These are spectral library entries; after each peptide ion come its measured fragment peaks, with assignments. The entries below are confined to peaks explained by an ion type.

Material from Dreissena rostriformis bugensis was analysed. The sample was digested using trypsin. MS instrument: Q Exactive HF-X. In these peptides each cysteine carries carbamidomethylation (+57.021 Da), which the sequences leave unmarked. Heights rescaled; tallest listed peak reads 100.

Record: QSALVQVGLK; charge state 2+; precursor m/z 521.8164
101.071 24 a1
129.102 50 y1-18
130.086 21 y1-17
147.113 51 y1
188.103 13 a2
198.087 24 b2-18
199.072 22 b2-17
216.099 18 b2
260.197 11 y2
269.124 18 b3-18
285.157 9 internal QVG
287.134 11 b3
317.218 50 y3
341.218 8 internal LVQ
382.209 15 b4-18
383.191 23 b4-17
416.286 49 y4
481.276 16 b5-18
512.811 74 precursor-18^2+
544.344 50 y5
609.335 25 b6-18
643.413 100 y6
756.495 31 y7
765.425 21 b8-18
827.539 29 y8
914.575 18 y9
Probability correct: 99%

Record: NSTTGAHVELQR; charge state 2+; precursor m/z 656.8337
101.071 22 Q immonium
102.055 18 E immonium
110.072 60 H immonium
112.087 9 R-17 immonium
129.066 13 internal GA
159.077 11 internal TG
171.077 13 internal ST-18
174.087 32 a2
175.120 69 y1
184.071 10 b2-18
189.087 12 internal ST
202.083 50 b2
212.102 17 internal TGA-18
230.114 22 internal TGA
285.120 29 b3-18
303.178 18 y2
367.171 13 internal TGAH
386.168 21 b4-18
391.225 44 y6^2+
426.738 9 y7^2+
455.249 20 y8^2+
505.775 36 y9^2+
545.305 64 y4
547.294 16 y10-18^2+
556.297 37 y10^2+
590.805 10 y11-18^2+
599.817 40 y11^2+
644.372 91 y5
647.828 14 precursor-18^2+
648.331 67 precursor-17^2+
669.304 17 b7
781.432 87 y6
852.478 40 y7
909.492 90 y8
1010.535 100 y9
1111.594 49 y10
Probability correct: 99%

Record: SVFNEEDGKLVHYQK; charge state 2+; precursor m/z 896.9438
110.071 18 H immonium
120.081 95 F immonium
129.102 31 y1-18
130.086 10 y1-17
136.075 13 Y immonium
147.113 28 y1
159.112 93 a2
187.107 72 b2
234.121 9 internal FN-28
244.091 20 internal NE
257.160 29 y2-18
258.144 37 y2-17
262.118 48 internal FN
275.171 29 y2
292.128 24 internal YQ
301.129 23 internal HY
334.174 21 b3
373.131 9 internal NEE
391.160 26 internal FNE
429.185 8 internal HYQ
438.234 69 y3
448.212 9 b4
557.278 9 y4-18
575.291 100 y4
577.257 18 b5
664.328 10 y11-18^2+
674.356 24 y5
678.328 12 b12^2+
721.840 12 y12-17^2+
730.344 55 y12^2+
787.447 36 y6
794.889 8 y13-18^2+
795.384 20 y13-17^2+
803.895 58 y13^2+
887.927 12 precursor-18^2+
888.427 44 precursor-17^2+
972.557 51 y8
1087.587 38 y9
1101.513 9 b10-18
1119.519 17 b10
1198.604 13 y10-18
1216.620 30 y10
1218.601 21 b11
1327.643 10 y11-18
1345.665 27 y11
1355.642 17 b12
1442.680 13 y12-17
1459.696 34 y12
1606.779 14 y13
Probability correct: 99%